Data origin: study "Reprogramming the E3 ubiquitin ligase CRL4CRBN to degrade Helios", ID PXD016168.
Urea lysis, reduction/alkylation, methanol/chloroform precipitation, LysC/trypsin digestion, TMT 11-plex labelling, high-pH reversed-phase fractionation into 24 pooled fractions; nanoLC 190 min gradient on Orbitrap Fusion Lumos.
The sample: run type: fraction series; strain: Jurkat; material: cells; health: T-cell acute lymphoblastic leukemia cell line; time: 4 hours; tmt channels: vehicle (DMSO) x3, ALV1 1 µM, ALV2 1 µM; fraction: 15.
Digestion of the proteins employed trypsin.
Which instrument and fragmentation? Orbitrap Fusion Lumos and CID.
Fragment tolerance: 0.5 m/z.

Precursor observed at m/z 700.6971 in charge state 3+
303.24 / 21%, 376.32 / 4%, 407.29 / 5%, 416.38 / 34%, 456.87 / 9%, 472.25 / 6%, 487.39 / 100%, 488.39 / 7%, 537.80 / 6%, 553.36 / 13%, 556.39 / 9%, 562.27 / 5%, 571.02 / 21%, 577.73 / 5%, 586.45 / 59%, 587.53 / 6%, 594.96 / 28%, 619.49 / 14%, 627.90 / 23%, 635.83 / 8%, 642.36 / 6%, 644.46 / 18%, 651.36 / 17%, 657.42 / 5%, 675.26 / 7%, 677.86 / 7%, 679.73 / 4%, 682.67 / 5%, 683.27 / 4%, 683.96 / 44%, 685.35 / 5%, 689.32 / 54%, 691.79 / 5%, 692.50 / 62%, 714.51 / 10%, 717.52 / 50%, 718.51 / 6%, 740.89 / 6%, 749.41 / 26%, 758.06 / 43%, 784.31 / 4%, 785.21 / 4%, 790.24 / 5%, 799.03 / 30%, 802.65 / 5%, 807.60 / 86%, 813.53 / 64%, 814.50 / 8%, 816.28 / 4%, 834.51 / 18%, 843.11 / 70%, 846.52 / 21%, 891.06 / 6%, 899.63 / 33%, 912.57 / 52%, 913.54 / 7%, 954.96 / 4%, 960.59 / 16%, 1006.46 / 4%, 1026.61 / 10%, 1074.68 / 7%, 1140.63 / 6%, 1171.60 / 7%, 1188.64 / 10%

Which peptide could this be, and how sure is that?
(+229.16)-YYTGVVNNNEMVALQR - confident

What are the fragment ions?
y2	303.24
y3	416.38
y4	487.39
y5	586.45
y6	717.52
y7	846.52
y8	960.59
y9	1074.68
y9^2	537.80
y10	1188.64
y10^2	594.96
y11^2	644.46
b2	556.39
b3	657.42
b4	714.51
b5	813.53
b6	912.57
b6^2	456.87
b7	1026.61
b8	1140.63
b8^2	571.02
b9^2	627.90
b10^2	692.50
b11^2	758.06
b12^2	807.60
b13^2	843.11
b14^2	899.63
y10-17	1171.60
y4 13C	488.39
y5 13C	587.53
y6 13C	718.51
b5 13C	814.50
b6 13C	913.54

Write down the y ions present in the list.
y2, y3, y4, y5, y6, y7, y8, y9, y10 and y11.

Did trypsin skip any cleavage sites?
None.

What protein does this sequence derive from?
Helicase-like transcription factor (HLTF, Q14527), residues 72 to 87.